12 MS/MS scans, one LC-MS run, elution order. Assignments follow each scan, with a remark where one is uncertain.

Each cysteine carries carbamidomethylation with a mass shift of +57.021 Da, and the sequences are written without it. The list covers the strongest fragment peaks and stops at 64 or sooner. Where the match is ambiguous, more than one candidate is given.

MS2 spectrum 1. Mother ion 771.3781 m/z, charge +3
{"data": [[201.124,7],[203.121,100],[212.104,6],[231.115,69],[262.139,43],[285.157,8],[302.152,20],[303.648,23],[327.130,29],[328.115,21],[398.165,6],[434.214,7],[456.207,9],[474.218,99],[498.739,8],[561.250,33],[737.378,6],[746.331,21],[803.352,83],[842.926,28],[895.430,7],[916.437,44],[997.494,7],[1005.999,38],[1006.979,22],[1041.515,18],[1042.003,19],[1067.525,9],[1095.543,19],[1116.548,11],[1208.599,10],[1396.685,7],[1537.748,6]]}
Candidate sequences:
1. VMAPNDPDRTVTVIGNASPDDK	99%
PTMs: none
Organism: Streptococcus mutans
Peak labels:
* 201.124 = internal-TV
* 203.121 = a2
* 212.104 = internal-PN
* 231.115 = b2
* 262.139 = y2
* 285.157 = internal-IGN
* 302.152 = b3
* 327.130 = internal-PND
* 328.115 = internal-DPD
* 398.165 = internal-APND
* 456.207 = y4-H2O
* 474.218 = y4
* 561.250 = y5
* 746.331 = y7
* 803.352 = y8
* 842.926 = y16(2+)
* 916.437 = y9
* 997.494 = y10-H2O
* 1041.515 = y20(2+)
* 1116.548 = y11
* 1396.685 = b13

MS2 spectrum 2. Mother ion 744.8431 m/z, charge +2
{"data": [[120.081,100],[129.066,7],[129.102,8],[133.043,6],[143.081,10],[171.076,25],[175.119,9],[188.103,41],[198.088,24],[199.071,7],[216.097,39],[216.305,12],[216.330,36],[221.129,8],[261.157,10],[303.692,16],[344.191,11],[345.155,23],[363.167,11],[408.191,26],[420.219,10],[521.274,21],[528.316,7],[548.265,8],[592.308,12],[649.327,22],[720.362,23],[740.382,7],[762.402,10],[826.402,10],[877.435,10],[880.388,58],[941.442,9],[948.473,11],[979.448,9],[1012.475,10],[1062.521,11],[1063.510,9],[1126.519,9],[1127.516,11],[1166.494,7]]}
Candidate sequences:
1. NTFNADSFALM[+15.9949]NK	99%
PTMs: oxidation on M11
Organism: Streptococcus mutans
Peak labels:
* 120.081 = immonium F
* 129.102 = y1-H2O
* 188.103 = a2
* 198.088 = b2-H2O
* 199.071 = b2-NH3
* 216.097 = b2
* 261.157 = y2
* 344.191 = y3-CH4SO
* 345.155 = b3-H2O
* 363.167 = b3
* 408.191 = y3
* 521.274 = y4
* 528.316 = y5-CH4SO
* 592.308 = y5
* 826.402 = y7
* 877.435 = y8-CH4SO
* 941.442 = y8
* 948.473 = y9-CH4SO
* 1012.475 = y9
* 1062.521 = y10-CH4SO
* 1126.519 = y10
* 1127.516 = y10 13C

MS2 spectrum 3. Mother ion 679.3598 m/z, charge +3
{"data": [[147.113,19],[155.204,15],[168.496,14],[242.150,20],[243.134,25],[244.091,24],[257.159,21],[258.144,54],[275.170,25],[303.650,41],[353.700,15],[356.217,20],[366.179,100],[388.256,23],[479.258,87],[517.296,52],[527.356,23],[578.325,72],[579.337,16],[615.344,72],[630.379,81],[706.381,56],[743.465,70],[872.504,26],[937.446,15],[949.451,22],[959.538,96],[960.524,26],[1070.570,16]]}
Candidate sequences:
1. LDHIVQQDQSELLEIQK	99%
PTMs: none
Organism: Streptococcus mutans
Peak labels:
* 147.113 = y1
* 242.150 = internal-IQ
* 243.134 = internal-EL
* 244.091 = internal-QD
* 257.159 = y2-H2O
* 258.144 = y2-NH3
* 275.170 = y2
* 353.700 = b6(2+)
* 356.217 = internal-ELL
* 366.179 = b3
* 388.256 = y3
* 479.258 = b4
* 517.296 = y4
* 578.325 = b5
* 630.379 = y5
* 706.381 = b6
* 743.465 = y6
* 872.504 = y7
* 959.538 = y8
* 1070.570 = y9-NH3

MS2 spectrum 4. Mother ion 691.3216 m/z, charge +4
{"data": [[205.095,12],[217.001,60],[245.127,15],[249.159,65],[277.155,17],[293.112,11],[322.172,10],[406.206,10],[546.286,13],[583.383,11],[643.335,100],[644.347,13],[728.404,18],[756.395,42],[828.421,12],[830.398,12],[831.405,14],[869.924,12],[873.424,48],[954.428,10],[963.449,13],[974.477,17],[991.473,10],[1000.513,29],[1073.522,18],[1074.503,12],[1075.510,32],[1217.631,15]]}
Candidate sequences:
1. LYELNPEHMTHGYWYANPGDNIK	60%
Peak labels:
* 249.159 = a2
* 277.155 = b2
* 322.172 = y6(2+)
* 406.206 = y8-NH3(2+)
* 546.286 = y5
* 643.335 = y6
* 828.421 = y8
* 991.473 = y9
Looks chimeric with: DRSVANIPFVTPSQDLDAK (3+), giving b7 756.395, y8 873.424, y9 974.477, b9 1000.513

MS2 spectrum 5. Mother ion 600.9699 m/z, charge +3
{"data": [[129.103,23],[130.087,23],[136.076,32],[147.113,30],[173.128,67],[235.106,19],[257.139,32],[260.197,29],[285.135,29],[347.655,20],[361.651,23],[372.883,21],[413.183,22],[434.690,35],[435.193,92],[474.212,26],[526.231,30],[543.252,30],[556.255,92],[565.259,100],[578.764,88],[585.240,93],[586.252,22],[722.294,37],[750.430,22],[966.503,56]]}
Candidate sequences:
1. HFDGQHLTDFETLLK	99%
PTMs: none
Organism: Streptococcus mutans
Peak labels:
* 129.103 = y1-H2O
* 130.087 = y1-NH3
* 147.113 = y1
* 257.139 = a2
* 260.197 = y2
* 285.135 = b2
* 361.651 = b6(2+)
* 526.231 = b9(2+)
* 585.240 = b5
* 722.294 = b6
* 750.430 = y6
* 966.503 = y8

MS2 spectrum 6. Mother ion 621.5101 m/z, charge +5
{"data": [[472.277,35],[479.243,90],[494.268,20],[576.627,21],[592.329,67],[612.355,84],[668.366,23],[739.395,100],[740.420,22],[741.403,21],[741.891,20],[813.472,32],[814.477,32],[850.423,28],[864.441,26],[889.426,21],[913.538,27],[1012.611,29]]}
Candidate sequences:
1. KDIHPEYRPVVFMDTSTGYQFLSGSTK	60%
Peak labels:
* 479.243 = y5
* 494.268 = b4
* 576.627 = b14(3+)
* 592.329 = y6
* 739.395 = y7
* 741.403 = b12(2+)
* 850.423 = y8-NH3
* 864.441 = b14(2+)

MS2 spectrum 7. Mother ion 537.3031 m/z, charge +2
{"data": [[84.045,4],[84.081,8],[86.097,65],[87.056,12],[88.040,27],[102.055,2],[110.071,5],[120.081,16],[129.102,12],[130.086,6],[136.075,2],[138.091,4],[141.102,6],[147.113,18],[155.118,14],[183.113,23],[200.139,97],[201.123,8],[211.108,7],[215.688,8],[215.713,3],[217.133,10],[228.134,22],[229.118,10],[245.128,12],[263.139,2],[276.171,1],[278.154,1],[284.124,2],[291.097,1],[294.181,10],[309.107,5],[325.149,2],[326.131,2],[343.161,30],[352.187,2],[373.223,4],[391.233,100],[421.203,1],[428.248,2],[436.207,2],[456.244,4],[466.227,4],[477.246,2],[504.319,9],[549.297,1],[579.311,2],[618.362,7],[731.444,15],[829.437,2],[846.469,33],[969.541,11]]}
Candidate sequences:
1. NLDLNIPFK	99%
PTMs: none
Organism: Streptococcus mutans
Peak labels:
* 84.081 = immonium K-NH3
* 86.097 = immonium L/I
* 87.056 = a1
* 88.040 = immonium D
* 120.081 = immonium F
* 129.102 = y1-H2O
* 130.086 = y1-NH3
* 147.113 = y1
* 200.139 = a2
* 201.123 = internal-LD-CO
* 211.108 = b2-NH3
* 217.133 = internal-PF-CO
* 228.134 = b2
* 229.118 = internal-LD
* 245.128 = internal-PF
* 276.171 = y2-H2O
* 294.181 = y2
* 325.149 = b3-H2O
* 326.131 = b3-NH3
* 343.161 = b3
* 373.223 = y3-H2O
* 391.233 = y3
* 428.248 = a4
* 456.244 = b4
* 504.319 = y4
* 618.362 = y5
* 731.444 = y6
* 829.437 = y7-NH3
* 846.469 = y7

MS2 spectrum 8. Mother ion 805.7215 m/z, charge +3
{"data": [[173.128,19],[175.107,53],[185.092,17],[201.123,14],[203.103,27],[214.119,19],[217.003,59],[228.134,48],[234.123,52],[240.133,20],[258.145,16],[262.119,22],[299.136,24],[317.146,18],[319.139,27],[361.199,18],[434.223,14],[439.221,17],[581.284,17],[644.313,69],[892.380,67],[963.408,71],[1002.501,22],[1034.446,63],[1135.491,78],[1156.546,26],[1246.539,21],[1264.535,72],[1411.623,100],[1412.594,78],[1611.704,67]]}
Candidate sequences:
1. TTNFGLGISIFETAASHNDYEK	90%
PTMs: none
Organism: Streptococcus mutans
Peak labels:
* 173.128 = internal-IS-CO
* 175.107 = a2
* 185.092 = b2-H2O
* 201.123 = internal-IS
* 203.103 = b2
* 228.134 = internal-GLG
* 234.123 = internal-NF-CO
* 258.145 = y2-H2O
* 262.119 = internal-NF
* 299.136 = b3-H2O
* 317.146 = b3
* 319.139 = internal-NFG
* 439.221 = y3
* 892.380 = y7
* 963.408 = y8
* 1034.446 = y9
* 1135.491 = y10
* 1246.539 = y11-H2O
* 1264.535 = y11
* 1411.623 = y12
* 1611.704 = y14

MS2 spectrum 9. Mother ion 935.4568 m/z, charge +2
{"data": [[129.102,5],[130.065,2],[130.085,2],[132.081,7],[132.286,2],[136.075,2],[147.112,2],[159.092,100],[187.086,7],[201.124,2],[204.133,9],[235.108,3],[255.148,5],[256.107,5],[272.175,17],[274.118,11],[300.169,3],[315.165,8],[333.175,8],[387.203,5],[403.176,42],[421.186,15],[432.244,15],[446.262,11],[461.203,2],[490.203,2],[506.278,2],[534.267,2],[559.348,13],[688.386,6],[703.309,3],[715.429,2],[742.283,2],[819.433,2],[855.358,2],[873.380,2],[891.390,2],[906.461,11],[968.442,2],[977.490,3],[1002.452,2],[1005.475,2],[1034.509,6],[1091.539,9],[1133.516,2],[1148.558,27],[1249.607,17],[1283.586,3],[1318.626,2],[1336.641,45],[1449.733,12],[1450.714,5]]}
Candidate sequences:
1. FSWISTGGGASMELLEGK	99%
PTMs: none
Organism: Streptococcus mutans
Peak labels:
* 129.102 = y1-H2O
* 130.085 = y1-NH3
* 147.112 = y1
* 159.092 = immonium W
* 201.124 = internal-IS
* 204.133 = y2
* 235.108 = b2
* 256.107 = internal-SW-H2O
* 272.175 = internal-WI-CO
* 274.118 = internal-SW
* 300.169 = internal-WI
* 315.165 = y3-H2O
* 333.175 = y3
* 387.203 = internal-SWI
* 403.176 = b3-H2O
* 421.186 = b3
* 446.262 = y4
* 461.203 = internal-SMEL
* 506.278 = a4
* 534.267 = b4
* 559.348 = y5
* 688.386 = y6
* 819.433 = y7
* 906.461 = y8
* 977.490 = y9
* 1034.509 = y10
* 1091.539 = y11
* 1148.558 = y12
* 1249.607 = y13
* 1318.626 = y14-H2O
* 1336.641 = y14
* 1449.733 = y15

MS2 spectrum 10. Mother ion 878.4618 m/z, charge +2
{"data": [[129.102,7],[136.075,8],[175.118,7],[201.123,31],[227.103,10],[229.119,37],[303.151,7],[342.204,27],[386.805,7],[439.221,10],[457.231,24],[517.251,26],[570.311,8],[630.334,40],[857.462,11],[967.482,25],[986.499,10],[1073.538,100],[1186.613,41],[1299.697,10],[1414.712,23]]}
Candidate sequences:
1. EVLDLISENILNNNR	99%
PTMs: none
Organism: Streptococcus mutans
Peak labels:
* 175.118 = y1
* 201.123 = a2
* 229.119 = b2
* 342.204 = b3
* 439.221 = b4-H2O
* 457.231 = b4
* 517.251 = y4
* 570.311 = b5
* 630.334 = y5
* 857.462 = y7
* 986.499 = y8
* 1073.538 = y9
* 1186.613 = y10
* 1299.697 = y11
* 1414.712 = y12

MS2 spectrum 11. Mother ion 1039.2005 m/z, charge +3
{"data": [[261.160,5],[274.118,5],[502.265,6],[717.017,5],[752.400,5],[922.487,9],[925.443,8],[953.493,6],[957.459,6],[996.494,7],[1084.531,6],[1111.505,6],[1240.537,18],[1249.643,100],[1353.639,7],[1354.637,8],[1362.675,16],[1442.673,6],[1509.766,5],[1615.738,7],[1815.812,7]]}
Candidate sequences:
1. KYLNPPETTNFGIMFLPTEGLYSEVVR	60%
Peak labels:
* 261.160 = internal-FL
* 502.265 = b4-NH3
* 752.400 = y6
* 922.487 = y8
* 1249.643 = y11
* 1362.675 = b12
* 1509.766 = y13

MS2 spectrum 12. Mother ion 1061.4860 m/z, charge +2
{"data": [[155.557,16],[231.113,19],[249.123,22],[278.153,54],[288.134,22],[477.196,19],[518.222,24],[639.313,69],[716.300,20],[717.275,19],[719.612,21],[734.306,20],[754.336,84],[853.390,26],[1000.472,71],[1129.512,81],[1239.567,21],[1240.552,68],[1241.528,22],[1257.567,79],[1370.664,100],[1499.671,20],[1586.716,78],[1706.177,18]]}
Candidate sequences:
1. GTFTESEIQEFVDDFVMK	90%
PTMs: none
Organism: Streptococcus mutans
Peak labels:
* 231.113 = internal-VM
* 249.123 = internal-TF
* 278.153 = y2
* 288.134 = b3-H2O
* 477.196 = internal-FVDD
* 518.222 = b5-H2O
* 639.313 = y5
* 754.336 = y6
* 853.390 = y7
* 1000.472 = y8
* 1129.512 = y9
* 1239.567 = y10-H2O
* 1240.552 = y10-NH3
* 1257.567 = y10
* 1370.664 = y11
* 1499.671 = y12
* 1586.716 = y13

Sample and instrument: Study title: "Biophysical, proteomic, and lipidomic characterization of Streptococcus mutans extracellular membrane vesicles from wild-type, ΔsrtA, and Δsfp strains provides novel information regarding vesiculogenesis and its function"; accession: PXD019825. The sample was obtained from Streptococcus mutans serotype C. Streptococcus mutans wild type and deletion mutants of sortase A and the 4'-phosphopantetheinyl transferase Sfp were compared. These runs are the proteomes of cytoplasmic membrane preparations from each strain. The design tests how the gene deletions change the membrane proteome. Sample details: material: cytoplasmic membrane; medium: Terleckyj defined medium; genotype: sfp deletion. Digestion: trypsin. Data acquired on Q Exactive HF.